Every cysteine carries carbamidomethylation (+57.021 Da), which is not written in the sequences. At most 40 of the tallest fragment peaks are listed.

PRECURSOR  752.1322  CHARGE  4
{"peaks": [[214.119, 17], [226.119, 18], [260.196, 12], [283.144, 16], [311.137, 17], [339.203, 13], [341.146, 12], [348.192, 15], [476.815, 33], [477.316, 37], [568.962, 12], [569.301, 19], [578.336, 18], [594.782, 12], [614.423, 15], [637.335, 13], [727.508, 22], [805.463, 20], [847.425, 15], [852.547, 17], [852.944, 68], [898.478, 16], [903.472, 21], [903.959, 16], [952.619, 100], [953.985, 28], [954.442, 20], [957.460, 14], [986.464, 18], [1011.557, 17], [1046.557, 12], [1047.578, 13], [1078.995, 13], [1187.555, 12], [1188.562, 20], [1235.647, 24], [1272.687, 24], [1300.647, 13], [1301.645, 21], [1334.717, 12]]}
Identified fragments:
mz,ion
898.48,y7
1011.56,y8 +I
1235.65,y10 +SH
1334.72,y11 +V
852.94,y15^2
568.96,y15^3
903.47,y16^2 +T
953.99,y17^2 +T
348.19,b3 +ALY
986.46,b8
1301.65,b11 +ITT
569.30,y15^3 iso1
Assignment: ALYFYEQAITTPAMAVSHIMLESYKK (confidence 0.90)
Calculated mass: 3004.5078 Da
Error: -2.7 ppm
Share of listed intensity explained: 33%
Protein match: COP9 signalosome complex subunit 3 (COPS3, Q9UNS2)
Position in protein: 201-226
Species: Homo sapiens
Precursor neutral mass: 3004.500 Da
Residues the ladder does not order: A1-Y3, F4-A8, P12-A15, S17-H18, M20-K26

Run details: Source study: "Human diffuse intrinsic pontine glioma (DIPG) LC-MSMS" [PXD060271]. Sample: Homo sapiens. Sample details: material: cells; extract: anti-Flag immunoprecipitation. The digestion used trypsin. Recorded with HCD fragmentation (instrument: Q Exactive HF).